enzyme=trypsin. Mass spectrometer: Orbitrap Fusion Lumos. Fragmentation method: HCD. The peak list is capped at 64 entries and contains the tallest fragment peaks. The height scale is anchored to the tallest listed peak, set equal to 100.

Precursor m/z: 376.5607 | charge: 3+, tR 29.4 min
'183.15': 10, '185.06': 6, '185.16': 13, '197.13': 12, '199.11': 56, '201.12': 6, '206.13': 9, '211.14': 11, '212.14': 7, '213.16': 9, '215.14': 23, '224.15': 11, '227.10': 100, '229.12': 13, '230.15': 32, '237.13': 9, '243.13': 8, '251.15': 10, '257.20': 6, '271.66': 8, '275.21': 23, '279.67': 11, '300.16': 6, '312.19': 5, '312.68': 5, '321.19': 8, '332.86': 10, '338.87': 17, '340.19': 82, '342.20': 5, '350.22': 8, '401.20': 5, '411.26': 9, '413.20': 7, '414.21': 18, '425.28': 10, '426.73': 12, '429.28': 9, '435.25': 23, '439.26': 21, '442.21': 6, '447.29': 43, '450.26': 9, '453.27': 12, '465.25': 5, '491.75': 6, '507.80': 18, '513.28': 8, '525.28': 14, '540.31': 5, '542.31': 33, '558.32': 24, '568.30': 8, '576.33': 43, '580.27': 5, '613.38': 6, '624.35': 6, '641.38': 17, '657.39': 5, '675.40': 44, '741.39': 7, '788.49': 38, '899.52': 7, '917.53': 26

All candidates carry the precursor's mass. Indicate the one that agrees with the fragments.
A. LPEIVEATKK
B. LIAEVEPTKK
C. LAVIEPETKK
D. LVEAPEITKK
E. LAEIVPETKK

The answer is A.

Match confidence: 0.99
Matched peaks: 275.21 y2 | 447.29 y4 | 224.15 y4^2+ | 576.33 y5 | 675.40 y6 | 788.49 y7 | 917.53 y8 | 507.80 y9^2+ | 338.87 y9^3+ | 211.14 b2 | 340.19 b3 | 453.27 b4 | 257.20 y2-H2O | 429.28 y4-H2O | 558.32 y5-H2O | 279.67 y5-H2O^2+ | 657.39 y6-H2O | 899.52 y8-H2O | 450.26 y8-H2O^2+ | 183.15 a2 | 312.19 a3 | 425.28 a4 | 185.16 IV-CO internal | 199.11 PE-CO internal | 201.12 VE-CO internal | 212.14 TK-H2O internal | 213.16 IV internal | 215.14 EI-CO internal | 227.10 PE internal | 229.12 VE internal | 230.15 TK internal | 243.13 EI internal | 300.16 VEA internal | 342.20 EIV internal | 401.20 VEAT internal | 439.26 PEIV internal | 568.30 PEIVE internal